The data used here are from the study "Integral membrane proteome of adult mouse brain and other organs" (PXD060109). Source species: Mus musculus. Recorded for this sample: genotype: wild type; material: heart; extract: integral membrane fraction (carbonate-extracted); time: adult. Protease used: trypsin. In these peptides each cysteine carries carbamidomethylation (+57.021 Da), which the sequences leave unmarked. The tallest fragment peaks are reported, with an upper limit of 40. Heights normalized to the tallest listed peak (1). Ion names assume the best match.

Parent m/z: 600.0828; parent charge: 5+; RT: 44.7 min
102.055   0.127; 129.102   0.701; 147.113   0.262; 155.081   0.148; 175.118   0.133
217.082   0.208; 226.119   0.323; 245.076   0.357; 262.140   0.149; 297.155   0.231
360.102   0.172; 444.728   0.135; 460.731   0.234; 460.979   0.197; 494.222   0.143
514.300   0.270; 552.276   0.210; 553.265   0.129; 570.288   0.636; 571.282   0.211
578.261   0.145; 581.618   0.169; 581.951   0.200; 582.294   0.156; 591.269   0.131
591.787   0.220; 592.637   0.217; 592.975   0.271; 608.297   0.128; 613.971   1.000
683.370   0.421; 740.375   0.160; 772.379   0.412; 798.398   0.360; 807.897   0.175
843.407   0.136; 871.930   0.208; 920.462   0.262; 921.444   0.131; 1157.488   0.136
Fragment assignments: 147.113 [y1 +K], 262.140 [y2 +D], 772.379 [y14(2+)], 807.897 [y15(2+) +A], 843.407 [y16(2+) +A], 871.930 [y17(2+) +G], 581.618 [y17(3+)], 920.462 [y18(2+) +P], 613.971 [y18(3+)], 570.288 [b5], 683.370 [b6 +L], 798.398 [b7 +D], 1157.488 [b10 +EDD], 129.102 [y1-18], 740.375 [y14-64(2+)], 226.119 [b4-18(2+)], 552.276 [b5-18], 553.265 [b5-17], 155.081 [internal-PG], 217.082 [internal-DE-28], 245.076 [internal-DE], 297.155 [internal-PGAA], 360.102 [internal-DED], 102.055 [immonium E], 581.951 [y17(3+) 13C]
Peptide: KPDQTLDEDDPGAAPLKGSGTHM[Oxidation]NDKDK (prob. 90%)
Theoretical neutral mass: 2995.3829 Da
Precursor mass error: -1.8 ppm
Intensity explained: 73%
Cleavages seen: 10 of 27
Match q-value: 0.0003
From protein: Basigin (Bsg, P18572)
Species: Mus musculus
Order taken from the database: K1-T5, E8-D10, P15-K26